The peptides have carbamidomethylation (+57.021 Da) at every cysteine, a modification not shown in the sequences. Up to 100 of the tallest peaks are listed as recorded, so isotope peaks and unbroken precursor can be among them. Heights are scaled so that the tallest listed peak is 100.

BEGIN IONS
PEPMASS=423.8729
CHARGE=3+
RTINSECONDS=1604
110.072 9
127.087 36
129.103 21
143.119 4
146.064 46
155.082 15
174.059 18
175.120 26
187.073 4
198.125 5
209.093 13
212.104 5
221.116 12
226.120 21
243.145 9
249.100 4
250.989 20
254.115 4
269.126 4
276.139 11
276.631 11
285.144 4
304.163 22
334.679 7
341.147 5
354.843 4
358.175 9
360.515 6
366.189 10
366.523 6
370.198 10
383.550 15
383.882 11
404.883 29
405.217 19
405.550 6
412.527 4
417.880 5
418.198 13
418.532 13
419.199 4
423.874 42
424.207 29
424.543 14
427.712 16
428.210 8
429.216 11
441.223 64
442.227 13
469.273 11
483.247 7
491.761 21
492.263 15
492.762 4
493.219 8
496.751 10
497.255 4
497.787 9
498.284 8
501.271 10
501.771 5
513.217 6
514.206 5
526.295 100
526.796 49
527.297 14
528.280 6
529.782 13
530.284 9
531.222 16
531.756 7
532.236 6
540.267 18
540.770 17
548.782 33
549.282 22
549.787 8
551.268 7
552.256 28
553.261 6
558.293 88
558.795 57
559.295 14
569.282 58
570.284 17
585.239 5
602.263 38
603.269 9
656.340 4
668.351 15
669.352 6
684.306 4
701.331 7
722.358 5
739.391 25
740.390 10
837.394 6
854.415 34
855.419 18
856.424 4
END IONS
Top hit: [+42.0106]-MNKDAVQHER, 0.99
Mass error: +2.9 ppm; Share of listed intensity explained: 56%; Bonds covered: 9 of 9; Protein's organism: Homo sapiens
Matched peaks:
110.072 immonium H
146.064 a1
174.059 b1
175.120 y1
187.073 int. DA
221.116 y3 2+
243.145 int. NK
276.139 y4-H2O 2+
276.631 y4-NH3 2+
285.144 y4 2+
304.163 y2
334.679 y5 2+
358.175 int. NKD
366.189 y9 3+
366.523 y9 3+ isotope
370.198 y6 2+
418.198 precursor-NH3 3+
418.532 precursor-NH3 3+ isotope
423.874 precursor 3+
424.207 precursor 3+ isotope
424.543 precursor 3+ 2nd isotope
427.712 y7 2+
428.210 y7 2+ isotope
441.223 y3
442.227 y3 isotope
483.247 y8-NH3 2+
491.761 y8 2+
492.263 y8 2+ isotope
492.762 y8 2+ 2nd isotope
513.217 b4-H2O
531.222 b4
540.267 y9-NH3 2+
540.770 y9-NH3 2+ isotope
548.782 y9 2+
549.282 y9 2+ isotope
549.787 y9 2+ 2nd isotope
551.268 y4-H2O
552.256 y4-NH3
553.261 y4-NH3 isotope
569.282 y4
570.284 y4 isotope
585.239 b5-NH3
602.263 b5
603.269 b5 isotope
668.351 y5
669.352 y5 isotope
684.306 b6-NH3
701.331 b6
722.358 y6-NH3
739.391 y6
740.390 y6 isotope
837.394 y7-NH3
854.415 y7
855.419 y7 isotope
856.424 y7 2nd isotope

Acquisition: The sample was taken from Homo sapiens. The method of fragmentation was HCD.